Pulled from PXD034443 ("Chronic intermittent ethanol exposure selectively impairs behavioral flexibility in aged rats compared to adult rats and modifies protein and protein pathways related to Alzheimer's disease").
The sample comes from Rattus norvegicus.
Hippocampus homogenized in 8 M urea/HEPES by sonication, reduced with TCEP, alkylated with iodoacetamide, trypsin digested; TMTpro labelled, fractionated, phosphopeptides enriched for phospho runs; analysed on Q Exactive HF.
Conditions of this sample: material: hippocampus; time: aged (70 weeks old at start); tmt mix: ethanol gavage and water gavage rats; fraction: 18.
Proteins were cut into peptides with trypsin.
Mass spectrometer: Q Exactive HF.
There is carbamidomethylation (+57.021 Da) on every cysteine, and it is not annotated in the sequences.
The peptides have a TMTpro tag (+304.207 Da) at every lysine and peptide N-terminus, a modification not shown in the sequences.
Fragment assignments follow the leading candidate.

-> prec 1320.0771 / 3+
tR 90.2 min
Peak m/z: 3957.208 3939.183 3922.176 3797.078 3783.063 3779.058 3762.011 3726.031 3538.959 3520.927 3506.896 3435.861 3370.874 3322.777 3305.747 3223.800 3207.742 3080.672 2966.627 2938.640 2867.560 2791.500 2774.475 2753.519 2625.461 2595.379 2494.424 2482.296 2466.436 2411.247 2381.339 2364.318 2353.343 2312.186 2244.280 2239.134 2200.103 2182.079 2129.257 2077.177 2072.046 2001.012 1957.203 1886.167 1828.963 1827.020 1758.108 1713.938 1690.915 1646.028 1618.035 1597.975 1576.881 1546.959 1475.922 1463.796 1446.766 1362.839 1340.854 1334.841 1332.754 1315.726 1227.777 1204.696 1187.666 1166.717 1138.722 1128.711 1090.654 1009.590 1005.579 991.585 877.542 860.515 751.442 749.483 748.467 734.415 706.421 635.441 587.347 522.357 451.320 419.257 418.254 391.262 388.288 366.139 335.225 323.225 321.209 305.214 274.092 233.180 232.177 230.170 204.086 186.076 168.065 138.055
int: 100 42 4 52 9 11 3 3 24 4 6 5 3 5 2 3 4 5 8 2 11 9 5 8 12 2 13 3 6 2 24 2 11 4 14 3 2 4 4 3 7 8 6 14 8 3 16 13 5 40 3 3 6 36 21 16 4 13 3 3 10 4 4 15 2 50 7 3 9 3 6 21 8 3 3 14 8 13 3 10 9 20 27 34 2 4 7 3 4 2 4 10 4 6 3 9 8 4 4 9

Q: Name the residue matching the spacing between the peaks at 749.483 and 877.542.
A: The gap comes to 128.059. The residue that fits is glutamine (Q), residue mass 128.059.

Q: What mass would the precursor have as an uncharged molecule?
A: Computed: 3957.209 Da. Method: (m/z − 1.00728) × 3.

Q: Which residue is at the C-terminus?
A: Lysine, K.

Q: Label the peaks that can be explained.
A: 451.320: y1+ +K, 522.357: y2+ +A, 635.441: y3+ +L, 749.483: y4+ +N, 877.542: y5+ +Q, 991.585: y6+ +N, 1090.654: y7+ +V, 1204.696: y8+ +N, 1332.754: y9+ +Q, 1463.796: y10+ +M, 1576.881: y11+ +L, 1713.938: y12+ +H, 1828.963: y13+ +D, 2001.012: y15+ +GD, 2072.046: y16+ +A, 2200.103: y17+ +Q, 419.257: b1+ +N, 587.347: b3+ +PA, 734.415: b4+ +F, 1166.717: b5+ +K, 1362.839: b7+ +PV, 1475.922: b8+ +L, 1546.959: b9+ +A, 1646.028: b10+ +V, 860.515: y5-NH3+, 1187.666: y8-NH3+, 1315.726: y9-NH3+, 1446.766: y10-NH3+, 2182.079: y17-H2O+, 2774.475: y23-H2O+, 2364.318: b17-H2O+, 3305.747: b25-H2O+, 391.262: a1+, 706.421: a4+, 1138.722: a5+, 1334.841: a7+, 1618.035: a10+, 748.467: int(PAFK), 305.214: cleaved tag

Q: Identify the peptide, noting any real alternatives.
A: NPAFKPVLAVIQAGDDHLMQNVNQNLAK
Certainty: very strong

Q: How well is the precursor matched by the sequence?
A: The mass error is +0.4 ppm, as the calculated m/z is 1320.0766.

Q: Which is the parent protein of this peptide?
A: Monofunctional C1-tetrahydrofolate synthase, mitochondrial (Mthfd1l, B2GUZ3), residues 92 to 119.